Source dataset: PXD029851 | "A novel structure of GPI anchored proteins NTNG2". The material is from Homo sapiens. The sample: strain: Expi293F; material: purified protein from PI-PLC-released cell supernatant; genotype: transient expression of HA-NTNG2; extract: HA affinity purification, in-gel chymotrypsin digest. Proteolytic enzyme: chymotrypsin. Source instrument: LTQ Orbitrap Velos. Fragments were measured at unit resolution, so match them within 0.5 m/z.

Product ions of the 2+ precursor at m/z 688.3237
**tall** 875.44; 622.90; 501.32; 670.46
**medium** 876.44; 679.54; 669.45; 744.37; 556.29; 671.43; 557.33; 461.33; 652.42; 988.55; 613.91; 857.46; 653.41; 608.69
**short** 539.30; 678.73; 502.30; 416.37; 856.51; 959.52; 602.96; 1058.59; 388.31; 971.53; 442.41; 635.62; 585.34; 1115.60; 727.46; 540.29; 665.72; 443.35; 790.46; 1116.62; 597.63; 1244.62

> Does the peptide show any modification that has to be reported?
Yes, list carbamidomethylation on C2.

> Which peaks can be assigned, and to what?
y8 at 875.44, y9 at 988.55, b3 at 388.31, b4 at 501.32, b6 at 727.46, b7 at 856.51, b8 at 971.53, b9 at 1058.59, b10 at 1115.60, b11 at 1244.62, b11(2+) at 622.90, y8-H2O at 857.46, prec-H2O(2+) at 679.54, b4 isotope at 502.30, y8 isotope at 876.44, b10 isotope at 1116.62

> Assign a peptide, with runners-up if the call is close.
KC[+57.0215]VLPEEDSGEL
ID confidence: 99%

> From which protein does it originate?
Serine-threonine kinase receptor-associated protein (STRAP, Q9Y3F4), residues 304 to 315.

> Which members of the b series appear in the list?
b3, b4, b6, b7, b8, b9, b10 and b11.

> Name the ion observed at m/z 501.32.
m/z 501.32 corresponds to b4, i.e. the first 4 residues (KCVL), charge 1+.